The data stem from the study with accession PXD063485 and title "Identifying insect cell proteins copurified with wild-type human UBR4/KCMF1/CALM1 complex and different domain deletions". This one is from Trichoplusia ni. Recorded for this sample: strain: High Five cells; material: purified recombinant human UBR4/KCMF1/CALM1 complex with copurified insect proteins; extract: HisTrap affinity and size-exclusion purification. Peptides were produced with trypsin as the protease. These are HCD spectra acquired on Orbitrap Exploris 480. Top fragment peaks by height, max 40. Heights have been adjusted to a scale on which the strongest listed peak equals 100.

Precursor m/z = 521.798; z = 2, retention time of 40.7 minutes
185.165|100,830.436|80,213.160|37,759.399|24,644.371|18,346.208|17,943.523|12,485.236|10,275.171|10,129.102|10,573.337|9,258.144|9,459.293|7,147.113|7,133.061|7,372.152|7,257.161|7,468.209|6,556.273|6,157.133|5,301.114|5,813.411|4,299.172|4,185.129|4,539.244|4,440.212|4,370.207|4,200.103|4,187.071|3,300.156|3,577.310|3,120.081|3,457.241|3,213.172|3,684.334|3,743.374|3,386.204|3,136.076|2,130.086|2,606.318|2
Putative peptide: VLADANLAQK, firm
Modifications: none | Chemical formula: C45H79N13O15 | Calculated mass: 1041.5819 Da | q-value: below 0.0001 | Protein: Elongation factor Tu (LOC113491704, A0A7E5V8K9) | Residues: 82-91
Peak annotations: 185.17 (a2), 830.44 (y8), 213.16 (b2), 759.40 (y7), 644.37 (y6), 346.21 (y3), 943.52 (y9), 275.17 (y2), 129.10 (y1-H2O), 573.34 (y5), 258.14 (y2-NH3), 459.29 (y4), 147.11 (y1), 372.15 (internal ADAN), 257.16 (y2-H2O), 157.13 (internal LA-CO), 301.11 (internal DAN), 813.41 (y8-NH3), 299.17 (internal ANL), 185.13 (internal LA), 370.21 (internal ANLA), 200.10 (internal AQ), 187.07 (internal AD), 300.16 (internal LAD), 130.09 (y1-NH3)